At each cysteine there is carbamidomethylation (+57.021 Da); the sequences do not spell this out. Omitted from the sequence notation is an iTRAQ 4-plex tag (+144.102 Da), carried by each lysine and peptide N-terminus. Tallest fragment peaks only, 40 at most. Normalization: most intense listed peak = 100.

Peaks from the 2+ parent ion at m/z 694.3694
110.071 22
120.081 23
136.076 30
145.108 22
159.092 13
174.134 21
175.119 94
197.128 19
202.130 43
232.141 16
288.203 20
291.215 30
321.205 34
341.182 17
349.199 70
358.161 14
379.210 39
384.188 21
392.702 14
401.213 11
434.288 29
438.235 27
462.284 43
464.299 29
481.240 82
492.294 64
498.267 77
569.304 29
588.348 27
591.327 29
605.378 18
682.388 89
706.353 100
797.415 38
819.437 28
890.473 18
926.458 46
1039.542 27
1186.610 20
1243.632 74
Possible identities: {"GFLEDLAPPER": "near certain, 99%"}
Calculated mass: 1386.7265 Da
Bonds covered: 9 of 10
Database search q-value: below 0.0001
Protein: Nuclear pore complex protein Nup98-Nup96 (Nup98, Q6PFD9)
Organism: Mus musculus
Observed mass: 1386.724 Da
Order taken from the database: P9-E10
Fragment annotation:
120.081 immonium F
145.108 cleaved tag
174.134 a1
175.119 y1
202.130 b1
321.205 a2
349.199 b2
358.161 internal-LED
384.188 y3-NH3
401.213 y3
434.288 a3
462.284 b3
481.240 y4-NH3
498.267 y4
569.304 y5
591.327 b4
682.388 y6
706.353 b5
797.415 y7
819.437 b6
890.473 b7
926.458 y8
1039.542 y9
1186.610 y10

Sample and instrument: The sample comes from Mus musculus. Conditions of this sample: material: sperm; itraq mix: Cmtm4 knockout and wild type. The peptides come from proteins digested with trypsin. Acquisition was done on Q Exactive.